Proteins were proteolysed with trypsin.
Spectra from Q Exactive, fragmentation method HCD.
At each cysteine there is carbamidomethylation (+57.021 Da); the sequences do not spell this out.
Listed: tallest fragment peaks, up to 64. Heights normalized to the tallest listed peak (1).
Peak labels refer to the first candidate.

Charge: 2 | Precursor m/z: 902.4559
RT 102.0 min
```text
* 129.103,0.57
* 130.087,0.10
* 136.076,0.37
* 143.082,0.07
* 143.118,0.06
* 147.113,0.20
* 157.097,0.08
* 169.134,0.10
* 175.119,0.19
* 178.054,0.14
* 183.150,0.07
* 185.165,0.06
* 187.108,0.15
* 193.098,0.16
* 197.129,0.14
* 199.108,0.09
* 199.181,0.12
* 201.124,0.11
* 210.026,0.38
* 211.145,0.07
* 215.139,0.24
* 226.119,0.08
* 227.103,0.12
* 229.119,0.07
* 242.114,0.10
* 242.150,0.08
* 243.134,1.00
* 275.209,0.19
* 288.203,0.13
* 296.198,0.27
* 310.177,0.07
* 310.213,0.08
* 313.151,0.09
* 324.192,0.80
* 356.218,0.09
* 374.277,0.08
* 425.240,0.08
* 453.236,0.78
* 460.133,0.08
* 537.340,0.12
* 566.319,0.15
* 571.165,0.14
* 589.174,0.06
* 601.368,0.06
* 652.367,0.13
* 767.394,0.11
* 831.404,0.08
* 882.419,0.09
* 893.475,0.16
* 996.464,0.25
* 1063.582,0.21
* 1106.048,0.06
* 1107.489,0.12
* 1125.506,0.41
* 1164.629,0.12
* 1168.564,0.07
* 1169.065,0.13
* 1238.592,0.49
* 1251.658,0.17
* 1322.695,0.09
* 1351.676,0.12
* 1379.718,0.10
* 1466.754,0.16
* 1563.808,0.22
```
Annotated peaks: 243.134 (internal-IE), 324.192 (b(3)), 453.236 (b(4)), 129.103 (y(1)-H2O), 1238.592 (y(10)), 1125.506 (y(9)), 136.076 (Y immonium), 296.198 (a(3)), 996.464 (y(8)), 215.139 (internal-IE-CO), 147.113 (y(1)), 275.209 (y(2)), 193.098 (b(2)-H2O), 566.319 (b(5)), 652.367 (y(5)), 537.340 (y(4)), 1351.676 (y(11)), 1107.489 (y(9)-H2O), 767.394 (y(6)), 130.087 (y(1)-NH3), 882.419 (y(7)), 356.218 (internal-IEI), 425.240 (a(4)), 460.133 (internal-NDDD), 374.277 (y(3))
Match: [-17.0265]-QVIEILENDDDYVKK
Certainty: 0.99
Chemical formula: C80H126N18O29; Calculated monoisotopic mass: 1802.8938 Da; Precursor mass error: +1.9 ppm; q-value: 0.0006; Stretches of unproven order: Q1-I3